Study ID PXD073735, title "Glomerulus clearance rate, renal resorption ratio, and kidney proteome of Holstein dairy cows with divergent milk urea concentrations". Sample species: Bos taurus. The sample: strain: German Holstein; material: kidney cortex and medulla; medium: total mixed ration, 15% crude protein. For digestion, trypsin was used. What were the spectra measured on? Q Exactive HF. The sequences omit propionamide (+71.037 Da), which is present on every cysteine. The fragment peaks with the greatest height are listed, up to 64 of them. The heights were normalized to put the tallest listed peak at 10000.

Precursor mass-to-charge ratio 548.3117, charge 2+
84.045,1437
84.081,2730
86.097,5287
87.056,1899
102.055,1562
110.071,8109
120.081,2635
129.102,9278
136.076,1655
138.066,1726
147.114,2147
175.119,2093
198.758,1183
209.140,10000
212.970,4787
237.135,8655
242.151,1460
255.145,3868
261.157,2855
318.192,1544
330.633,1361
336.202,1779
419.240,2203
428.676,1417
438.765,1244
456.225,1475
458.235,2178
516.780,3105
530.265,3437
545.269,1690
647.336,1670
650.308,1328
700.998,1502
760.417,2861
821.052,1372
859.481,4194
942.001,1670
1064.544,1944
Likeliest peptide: HVVLGSIENK 0.99
Mods: none
Calculated monoisotopic mass: 1094.6084 Da
Precursor error: +0.4 ppm
Explained intensity: 59%
Bonds covered: 5 of 9
Source protein: N-alpha-acetyltransferase 10 (NAA10, Q2KI14)
Protein positions: 170-179
Observed mass: 1094.609 Da
Peak labels: 84.045 (imm. E-H2O), 84.081 (imm. K-NH3), 86.097 (imm. L/I), 87.056 (imm. N), 102.055 (imm. E), 110.071 (imm. H), 129.102 (y1-H2O+), 147.114 (y1+), 209.140 (a2+), 237.135 (b2+), 261.157 (y2+), 318.192 (b3-H2O+), 336.202 (b3+), 647.336 (y6+), 760.417 (y7+), 859.481 (y8+)